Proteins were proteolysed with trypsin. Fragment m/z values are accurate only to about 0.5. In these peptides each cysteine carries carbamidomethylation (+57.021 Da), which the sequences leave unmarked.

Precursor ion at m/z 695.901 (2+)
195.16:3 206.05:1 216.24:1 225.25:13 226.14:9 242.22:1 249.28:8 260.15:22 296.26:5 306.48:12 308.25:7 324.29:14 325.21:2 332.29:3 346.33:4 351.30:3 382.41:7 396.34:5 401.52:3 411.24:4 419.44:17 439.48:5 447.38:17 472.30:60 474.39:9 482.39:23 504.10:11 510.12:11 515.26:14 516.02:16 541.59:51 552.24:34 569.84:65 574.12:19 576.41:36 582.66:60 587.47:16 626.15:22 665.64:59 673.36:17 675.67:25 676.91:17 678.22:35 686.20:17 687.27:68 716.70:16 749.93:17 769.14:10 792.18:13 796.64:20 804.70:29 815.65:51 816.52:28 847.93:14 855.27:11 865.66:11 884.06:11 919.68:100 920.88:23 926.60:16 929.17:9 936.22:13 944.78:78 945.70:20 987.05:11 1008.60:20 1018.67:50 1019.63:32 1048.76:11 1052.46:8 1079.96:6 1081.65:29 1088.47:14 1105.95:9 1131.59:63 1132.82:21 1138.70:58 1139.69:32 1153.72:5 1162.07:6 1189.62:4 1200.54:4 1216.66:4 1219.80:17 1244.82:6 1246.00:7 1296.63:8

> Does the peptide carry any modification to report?
Yes, it has an acetaldehyde adduct on the N-terminus.

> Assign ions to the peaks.
260.15 y2
472.30 y4
587.47 y5
716.70 y6
815.65 y7
944.78 y8
1081.65 y9
541.59 y9++
1138.70 y10
569.84 y10++
447.38 b4
576.41 b5
675.67 b6
804.70 b7
919.68 b8
1018.67 b9
510.12 b9++
1131.59 b10
1244.82 b11
242.22 y2-H2O
926.60 y8-H2O
225.25 a2
419.44 a4
687.27 prec-H2O++
816.52 y7 13C
945.70 y8 13C
1019.63 b9 13C
1139.69 y10 13C

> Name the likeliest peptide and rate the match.
#1 (+26.02)-LLGHEVEDVIIK (highly likely)

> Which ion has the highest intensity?
The annotation at m/z 919.68 is b8, which stands for the first 8 residues (LLGHEVED), charge 1+.

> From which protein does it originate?
Regulator of nonsense transcripts 1 (UPF1, Q92900), residues 456 to 467.

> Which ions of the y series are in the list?
y2, y4, y5, y6, y7, y8, y9 and y10.